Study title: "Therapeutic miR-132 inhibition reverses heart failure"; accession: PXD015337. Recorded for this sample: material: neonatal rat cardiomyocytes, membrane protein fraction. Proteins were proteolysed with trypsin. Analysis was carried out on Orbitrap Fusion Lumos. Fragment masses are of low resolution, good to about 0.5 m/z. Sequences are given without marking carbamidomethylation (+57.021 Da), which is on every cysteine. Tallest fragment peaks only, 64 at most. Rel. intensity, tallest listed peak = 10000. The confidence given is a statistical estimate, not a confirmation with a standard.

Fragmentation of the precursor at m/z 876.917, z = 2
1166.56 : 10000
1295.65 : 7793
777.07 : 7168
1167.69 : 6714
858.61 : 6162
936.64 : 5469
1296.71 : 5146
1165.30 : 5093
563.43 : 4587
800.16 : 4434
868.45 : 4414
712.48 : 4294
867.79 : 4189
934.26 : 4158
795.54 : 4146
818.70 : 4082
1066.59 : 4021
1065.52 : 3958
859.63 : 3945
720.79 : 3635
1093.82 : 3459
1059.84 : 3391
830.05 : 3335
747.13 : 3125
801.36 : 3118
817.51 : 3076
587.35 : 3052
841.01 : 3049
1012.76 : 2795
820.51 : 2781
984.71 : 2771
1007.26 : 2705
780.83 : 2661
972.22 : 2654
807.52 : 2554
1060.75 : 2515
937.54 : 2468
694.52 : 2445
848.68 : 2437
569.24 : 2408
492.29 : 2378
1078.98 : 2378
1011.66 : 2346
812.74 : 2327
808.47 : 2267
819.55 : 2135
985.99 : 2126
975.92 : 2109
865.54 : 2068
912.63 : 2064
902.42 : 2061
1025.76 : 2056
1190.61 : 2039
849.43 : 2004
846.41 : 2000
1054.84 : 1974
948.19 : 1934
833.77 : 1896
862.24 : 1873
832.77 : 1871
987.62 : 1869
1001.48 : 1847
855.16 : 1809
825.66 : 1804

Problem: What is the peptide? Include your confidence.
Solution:
- LSEKETEELMAWMR (prob. 0.99)

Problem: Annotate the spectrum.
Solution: y3 at 492.29, y4 at 563.43, y5 at 694.52, y6 at 807.52, y7 at 936.64, y8 at 1065.52, y9 at 1166.56, y10 at 1295.65, y11++ at 712.48, y12++ at 777.07, y13++ at 820.51, b5 at 587.35, b7 at 817.51, b10 at 1190.61, b5-H2O at 569.24, parent-H2O++ at 867.79, y7 iso1 at 937.54, y9 iso1 at 1167.69, y10 iso1 at 1296.71

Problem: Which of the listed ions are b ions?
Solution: b5, b7 and b10.

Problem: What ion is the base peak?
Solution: Ion y9 is the peak at m/z 1166.56: the last 9 residues (TEELMAWMR), charge 1+.

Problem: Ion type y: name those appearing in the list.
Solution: y3, y4, y5, y6, y7, y8, y9, y10, y11, y12 and y13.